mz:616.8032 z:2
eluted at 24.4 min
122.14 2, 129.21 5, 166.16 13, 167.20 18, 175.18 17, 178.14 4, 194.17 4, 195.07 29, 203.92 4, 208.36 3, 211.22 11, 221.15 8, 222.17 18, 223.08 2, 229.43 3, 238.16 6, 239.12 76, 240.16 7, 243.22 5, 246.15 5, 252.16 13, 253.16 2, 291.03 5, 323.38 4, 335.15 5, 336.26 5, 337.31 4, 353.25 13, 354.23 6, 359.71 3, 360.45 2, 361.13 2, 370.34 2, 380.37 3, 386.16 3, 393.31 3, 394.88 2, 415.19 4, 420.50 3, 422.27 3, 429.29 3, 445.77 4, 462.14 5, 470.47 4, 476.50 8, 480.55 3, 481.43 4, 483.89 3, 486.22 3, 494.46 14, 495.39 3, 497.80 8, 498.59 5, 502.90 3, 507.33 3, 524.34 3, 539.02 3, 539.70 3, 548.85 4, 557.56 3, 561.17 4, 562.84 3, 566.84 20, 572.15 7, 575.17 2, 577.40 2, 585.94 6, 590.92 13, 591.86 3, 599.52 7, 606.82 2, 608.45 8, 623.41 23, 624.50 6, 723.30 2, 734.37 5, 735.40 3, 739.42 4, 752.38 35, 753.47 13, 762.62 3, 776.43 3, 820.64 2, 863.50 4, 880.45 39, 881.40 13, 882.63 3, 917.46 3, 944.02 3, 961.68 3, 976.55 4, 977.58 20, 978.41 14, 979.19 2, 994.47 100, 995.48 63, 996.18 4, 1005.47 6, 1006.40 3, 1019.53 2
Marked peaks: 175.18 y1, 211.22 a2, 221.15 b2-H2O, 222.17 b2-NH3, 239.12 b2, 246.15 y2, 335.15 b3-H2O, 336.26 b3-NH3, 353.25 b3, 393.31 y3, 494.46 b8(2+) or y4, 623.41 y5, 624.50 y5 13C, 734.37 y6-H2O, 739.42 b6, 752.38 y6, 753.47 y6 13C, 863.50 y7-NH3, 880.45 y7, 881.40 y7 13C, 976.55 y8-H2O, 977.58 y8-NH3, 978.41 y8-NH3 13C, 994.47 y8, 995.48 y8 13C
Potential peptides:
#1 THNKEETFAR - 99%
Theoretical neutral mass: 1231.5945 Da; Error: -2.2 ppm; Intensity explained: 59%; Bond coverage: 8 of 9; Neutral mass: 1231.592 Da; Order taken from the database: T1-H2

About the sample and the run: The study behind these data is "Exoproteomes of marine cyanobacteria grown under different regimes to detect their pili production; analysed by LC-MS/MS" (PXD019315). Material from Synechococcus sp. was analysed. Sample details: strain: WH7803; genotype: wild type; medium: ASW medium. The protein sample was treated with trypsin for digestion. Tandem mass spectra were obtained on Orbitrap Fusion by means of HCD fragmentation. Fragment masses are of low resolution, good to about 0.5 m/z.